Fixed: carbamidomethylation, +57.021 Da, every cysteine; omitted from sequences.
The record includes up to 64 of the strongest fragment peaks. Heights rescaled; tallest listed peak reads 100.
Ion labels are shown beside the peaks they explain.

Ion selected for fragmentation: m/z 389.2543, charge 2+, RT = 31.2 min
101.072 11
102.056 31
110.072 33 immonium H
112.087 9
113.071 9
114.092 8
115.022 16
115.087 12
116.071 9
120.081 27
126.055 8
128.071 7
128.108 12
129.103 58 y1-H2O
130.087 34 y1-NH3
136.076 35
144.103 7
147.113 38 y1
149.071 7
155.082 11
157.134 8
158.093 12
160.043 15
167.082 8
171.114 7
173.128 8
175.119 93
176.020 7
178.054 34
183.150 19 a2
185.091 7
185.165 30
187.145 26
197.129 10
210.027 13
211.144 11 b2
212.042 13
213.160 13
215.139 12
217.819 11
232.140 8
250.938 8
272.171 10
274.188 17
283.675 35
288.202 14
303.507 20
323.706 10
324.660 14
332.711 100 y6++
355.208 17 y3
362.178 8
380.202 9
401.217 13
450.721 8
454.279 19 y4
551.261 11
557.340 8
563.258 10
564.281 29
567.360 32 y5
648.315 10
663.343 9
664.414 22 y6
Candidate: LPLVHAK 95%
Modifications: none
Molecular formula: C37H64N10O8
Calculated mass: 776.4909 Da
Mass error: +4.1 ppm
Matched intensity: 32%
Cleavages seen: 5 of 6
Protein: Sugar phosphate isomerase/epimerase (KB449_27810, A0ABT6TRC8)
Location: 189-195
Residues the ladder does not order: H5-A6

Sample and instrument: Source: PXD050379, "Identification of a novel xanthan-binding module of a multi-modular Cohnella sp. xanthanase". The sample under study is from Cohnella sp. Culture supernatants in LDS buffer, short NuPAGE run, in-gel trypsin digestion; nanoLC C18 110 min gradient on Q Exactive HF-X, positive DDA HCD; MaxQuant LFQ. The sample: strain: 56 VKM B-36720; genome: JAZDQE000000000; material: culture supernatant (secretome); extract: in-gel tryptic digest. The digestion used trypsin. Fragmentation | HCD.